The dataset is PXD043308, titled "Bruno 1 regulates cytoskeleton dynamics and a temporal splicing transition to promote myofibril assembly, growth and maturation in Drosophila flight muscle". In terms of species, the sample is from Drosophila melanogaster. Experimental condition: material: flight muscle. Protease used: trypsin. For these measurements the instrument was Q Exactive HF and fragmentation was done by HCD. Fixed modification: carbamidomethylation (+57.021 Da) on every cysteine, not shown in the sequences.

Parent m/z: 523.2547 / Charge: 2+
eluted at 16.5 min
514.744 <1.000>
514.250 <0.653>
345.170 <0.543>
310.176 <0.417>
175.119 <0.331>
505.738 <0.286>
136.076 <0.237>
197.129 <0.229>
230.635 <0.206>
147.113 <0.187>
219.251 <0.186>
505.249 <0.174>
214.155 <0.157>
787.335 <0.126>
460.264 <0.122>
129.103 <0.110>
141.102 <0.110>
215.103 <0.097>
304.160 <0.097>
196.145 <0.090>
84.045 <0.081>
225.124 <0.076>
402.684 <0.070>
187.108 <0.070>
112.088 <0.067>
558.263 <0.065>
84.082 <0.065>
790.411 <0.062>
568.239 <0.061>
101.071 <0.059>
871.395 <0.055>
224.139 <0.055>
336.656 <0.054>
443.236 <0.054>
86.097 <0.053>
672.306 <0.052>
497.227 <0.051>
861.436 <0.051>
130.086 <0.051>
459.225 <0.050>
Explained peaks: 175.119: y1 | 304.160: y2 | 460.264: y3 | 345.170: y5²⁺ | 402.684: y6²⁺ | 459.225: y7²⁺ | 871.395: b7 | 443.236: y3-NH3 | 558.263: y4-NH3 | 672.306: y5-NH3 | 336.656: y5-NH3²⁺ | 787.335: y6-NH3 | 224.139: b2-H2O | 225.124: b2-NH3 | 568.239: b5-H2O | 101.071: a1 | 214.155: a2 | 514.250: p-H2O²⁺ | 514.744: p-NH3²⁺ | 84.045: imm. E-H2O | 86.097: imm. L/I | 112.088: imm. R-NH3
Call: QLDNDRER
ID confidence: firm
Modifications: none
Formula: C40H68N16O17
Mass error: +0.0 ppm
Bond coverage: 6 of 7
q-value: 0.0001
Protein: Lamin Dm0 (Lam, P08928)